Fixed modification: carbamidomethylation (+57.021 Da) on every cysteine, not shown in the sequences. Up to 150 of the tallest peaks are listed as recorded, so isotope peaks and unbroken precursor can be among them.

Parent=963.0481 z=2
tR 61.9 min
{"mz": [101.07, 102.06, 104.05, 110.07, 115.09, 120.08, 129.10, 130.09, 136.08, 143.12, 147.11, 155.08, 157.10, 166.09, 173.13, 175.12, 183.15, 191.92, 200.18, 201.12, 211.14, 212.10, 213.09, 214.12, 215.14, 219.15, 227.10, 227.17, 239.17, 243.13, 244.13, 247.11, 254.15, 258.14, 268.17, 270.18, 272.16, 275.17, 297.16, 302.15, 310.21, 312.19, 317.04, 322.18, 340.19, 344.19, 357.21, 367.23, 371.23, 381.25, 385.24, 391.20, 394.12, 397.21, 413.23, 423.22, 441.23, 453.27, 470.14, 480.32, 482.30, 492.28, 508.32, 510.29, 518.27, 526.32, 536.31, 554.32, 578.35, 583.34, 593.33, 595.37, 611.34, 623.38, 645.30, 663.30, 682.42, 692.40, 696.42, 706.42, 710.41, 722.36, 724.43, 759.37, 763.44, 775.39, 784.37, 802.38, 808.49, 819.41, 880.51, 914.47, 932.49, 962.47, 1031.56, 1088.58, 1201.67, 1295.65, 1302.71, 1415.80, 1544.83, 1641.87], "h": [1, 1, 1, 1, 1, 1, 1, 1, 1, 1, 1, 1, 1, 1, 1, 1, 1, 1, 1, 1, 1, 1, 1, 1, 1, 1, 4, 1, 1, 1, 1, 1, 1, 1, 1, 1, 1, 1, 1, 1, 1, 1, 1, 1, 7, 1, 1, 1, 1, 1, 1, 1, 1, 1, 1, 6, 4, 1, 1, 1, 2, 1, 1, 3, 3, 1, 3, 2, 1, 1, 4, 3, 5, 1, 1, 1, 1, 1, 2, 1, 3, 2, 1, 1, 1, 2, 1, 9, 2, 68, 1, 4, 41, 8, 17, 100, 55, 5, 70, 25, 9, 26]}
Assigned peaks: 175.12 y1, 518.27 y5, 722.36 y7, 819.41 y8, 932.49 y9, 1031.56 y10, 1088.58 y11, 1201.67 y12, 1302.71 y13, 1415.80 y14, 1544.83 y15, 1641.87 y16, 381.25 b4, 510.29 b5, 623.38 b6, 724.43 b7, 802.38 y8-17, 914.47 y9-18, 492.28 b5-18, 706.42 b7-18, 143.12 a2, 482.30 a5, 129.10 GV-28 internal, 155.08 PG internal, 157.10 GV internal, 183.15 LP-28 internal, 211.14 LP internal, 215.14 LT internal, 227.10 PE internal, 243.13 EL internal, 254.15 TLG-18 internal, 268.17 GLP internal, 270.18 LGV internal, 272.16 TLG internal, 302.15 PGF internal, 310.21 VLP internal, 340.19 LPE internal, 367.23 GVLP internal, 371.23 TLGV internal, 385.24 LTLG internal, 397.21 GLPE internal, 441.23 PELT internal, 453.27 LPEL internal, 554.32 PELTL internal, 611.34 PELTLG internal, 101.07 imm. Q, 102.06 imm. E, 120.08 imm. F
Sequences that fit: {"LGLPELTLGVLPGFGGTQR": "confident"}
Modifications: none; Formula: C88H145N23O25; Monoisotopic mass: 1924.0782 Da; Intensity explained: 89%; Cleavages seen: 12 of 18; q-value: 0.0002; Protein match: 3-hydroxyacyl-CoA dehydrogenase (PPAR00522_LOCUS4198, A0A7S0UTE4); Precursor neutral mass: 1924.082 Da

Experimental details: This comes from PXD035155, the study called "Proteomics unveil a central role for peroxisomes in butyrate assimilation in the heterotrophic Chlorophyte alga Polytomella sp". The specimen is from Polytomella sp. SAG 198.80. Sample details: strain: SAG 198.80; material: cells; medium: HBP medium with butyrate (1 gC/L); time: exponential growth phase. Digestion was done with trypsin. Spectra from Q Exactive HF.